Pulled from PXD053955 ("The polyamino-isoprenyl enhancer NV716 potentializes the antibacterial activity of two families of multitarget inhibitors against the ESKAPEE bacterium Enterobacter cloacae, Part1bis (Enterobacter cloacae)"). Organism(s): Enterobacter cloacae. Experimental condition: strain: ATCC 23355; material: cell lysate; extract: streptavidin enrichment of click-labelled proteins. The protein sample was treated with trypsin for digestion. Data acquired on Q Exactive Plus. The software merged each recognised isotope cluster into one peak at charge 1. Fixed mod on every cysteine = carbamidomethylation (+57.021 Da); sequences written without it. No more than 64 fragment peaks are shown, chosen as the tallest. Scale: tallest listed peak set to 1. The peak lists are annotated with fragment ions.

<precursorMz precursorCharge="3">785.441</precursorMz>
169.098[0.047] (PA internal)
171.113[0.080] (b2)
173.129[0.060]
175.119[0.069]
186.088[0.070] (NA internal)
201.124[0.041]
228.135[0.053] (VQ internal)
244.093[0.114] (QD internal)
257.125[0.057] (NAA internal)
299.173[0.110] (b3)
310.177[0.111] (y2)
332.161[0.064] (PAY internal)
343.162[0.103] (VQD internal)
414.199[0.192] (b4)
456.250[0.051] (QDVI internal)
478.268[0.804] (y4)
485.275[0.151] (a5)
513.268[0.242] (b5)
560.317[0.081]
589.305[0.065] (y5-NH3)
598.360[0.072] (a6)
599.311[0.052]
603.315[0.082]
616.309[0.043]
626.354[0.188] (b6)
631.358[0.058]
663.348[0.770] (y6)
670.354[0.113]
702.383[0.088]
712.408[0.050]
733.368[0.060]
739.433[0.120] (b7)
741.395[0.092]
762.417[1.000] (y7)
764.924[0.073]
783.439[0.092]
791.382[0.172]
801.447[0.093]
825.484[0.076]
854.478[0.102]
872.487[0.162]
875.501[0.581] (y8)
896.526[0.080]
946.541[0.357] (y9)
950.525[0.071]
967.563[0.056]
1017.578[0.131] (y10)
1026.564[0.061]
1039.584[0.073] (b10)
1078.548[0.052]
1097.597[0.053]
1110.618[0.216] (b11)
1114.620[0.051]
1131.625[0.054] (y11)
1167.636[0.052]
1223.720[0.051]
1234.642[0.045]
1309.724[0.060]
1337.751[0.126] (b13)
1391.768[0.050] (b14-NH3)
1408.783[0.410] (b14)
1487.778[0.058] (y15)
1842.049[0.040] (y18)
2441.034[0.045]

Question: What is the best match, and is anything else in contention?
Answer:
1. AVQDVILKN[Deamidated]GALNAAIVGQPAYK, probability 98%

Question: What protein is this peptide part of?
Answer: Aldehyde-alcohol dehydrogenase (TUM16652_51110, A0ABD0C225), residues 281 to 303 (not unique: other genes encoding it, 1).

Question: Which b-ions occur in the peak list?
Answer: b2, b3, b4, b5, b6, b7, b10, b11, b13 and b14.

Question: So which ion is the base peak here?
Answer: That peak, m/z 762.417, is y7: the last 7 residues (VGQPAYK), charge 1+.

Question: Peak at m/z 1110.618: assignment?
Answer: m/z 1110.618 is identified as b11, representing the first 11 residues (AVQDVILKNGA), charge 1+.